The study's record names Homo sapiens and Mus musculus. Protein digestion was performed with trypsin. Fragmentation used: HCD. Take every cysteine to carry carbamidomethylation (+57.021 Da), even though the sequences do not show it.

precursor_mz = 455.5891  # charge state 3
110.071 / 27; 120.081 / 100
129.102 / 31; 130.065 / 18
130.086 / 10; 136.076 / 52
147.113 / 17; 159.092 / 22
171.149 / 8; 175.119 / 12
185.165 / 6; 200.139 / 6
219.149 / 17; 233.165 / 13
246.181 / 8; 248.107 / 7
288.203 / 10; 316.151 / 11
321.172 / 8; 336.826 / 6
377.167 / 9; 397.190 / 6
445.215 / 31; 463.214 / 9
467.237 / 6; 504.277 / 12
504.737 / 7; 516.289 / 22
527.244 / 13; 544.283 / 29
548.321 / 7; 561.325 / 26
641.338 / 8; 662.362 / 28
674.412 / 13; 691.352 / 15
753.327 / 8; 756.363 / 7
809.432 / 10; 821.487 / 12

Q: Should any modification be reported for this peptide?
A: None to report.

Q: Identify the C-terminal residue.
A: K (lysine).

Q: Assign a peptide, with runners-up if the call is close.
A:
- RSGSGVFISDIVK: 99%

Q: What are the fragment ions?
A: 120.081 immonium F, 129.102 y1-H2O, 130.086 y1-NH3, 147.113 y1, 246.181 y2, 316.151 int. ISD, 445.215 b5, 516.289 a6, 544.283 b6, 561.325 y5, 674.412 y6, 691.352 b7
Probably co-isolated: SQHERDPWYQWDHSELR/5 at m/z 454.61, with 175.119 y1, 288.203 y2, 504.277 y4, 641.338 y5, 753.327 b6, 756.363 y6